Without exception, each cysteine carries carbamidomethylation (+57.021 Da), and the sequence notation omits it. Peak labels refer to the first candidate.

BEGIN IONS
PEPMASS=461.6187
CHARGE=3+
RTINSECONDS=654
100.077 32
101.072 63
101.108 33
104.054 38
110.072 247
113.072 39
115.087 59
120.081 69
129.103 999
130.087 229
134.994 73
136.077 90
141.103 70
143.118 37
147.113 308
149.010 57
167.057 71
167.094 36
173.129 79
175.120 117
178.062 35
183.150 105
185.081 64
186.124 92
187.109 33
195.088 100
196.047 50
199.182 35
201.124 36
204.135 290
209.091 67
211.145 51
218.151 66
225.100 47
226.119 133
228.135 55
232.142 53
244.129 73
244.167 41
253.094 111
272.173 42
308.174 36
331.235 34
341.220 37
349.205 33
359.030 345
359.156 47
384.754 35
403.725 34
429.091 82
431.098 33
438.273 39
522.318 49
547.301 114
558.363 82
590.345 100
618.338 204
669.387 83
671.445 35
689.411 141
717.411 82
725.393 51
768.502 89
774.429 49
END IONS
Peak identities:
147.113 y1 +K
218.151 y2 +A
331.235 y3 +I
558.363 y5 +VQ
671.445 y6 +I
768.502 y7 +P
384.754 y7(2+)
244.129 b2 +DK
359.156 b3 +D
308.174 b5(2+) +KK
129.103 y1-18
130.087 y1-17
201.124 y2-17
226.119 b2-18
101.072 immonium Q
101.108 immonium K
Sequences that fit:
- DKDKKPIVQIAK - 99%
Mods: none
Formula: C62H111N17O18
Calculated monoisotopic mass: 1381.8293 Da
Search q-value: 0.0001
From protein: Carbamoyl phosphate synthase large chain (carB, Q1Q2K7)
Location: 969-980
Species: Kuenenia stuttgartiensis
Neutral mass: 1381.834 Da
Order not fixed by the main ion series: D1-K2, V8-Q9

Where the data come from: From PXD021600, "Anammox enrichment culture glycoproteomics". Species listed for the study: Candidatus Kuenenia stuttgartensis and Candidatus Brocadia sapporoensis. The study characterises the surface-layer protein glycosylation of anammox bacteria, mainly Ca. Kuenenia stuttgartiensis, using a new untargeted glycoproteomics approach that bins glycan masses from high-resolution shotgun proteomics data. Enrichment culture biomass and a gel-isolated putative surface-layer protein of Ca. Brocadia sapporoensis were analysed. Sample details: material: enrichment culture biomass. Digestion: trypsin. Acquired on Q Exactive with HCD.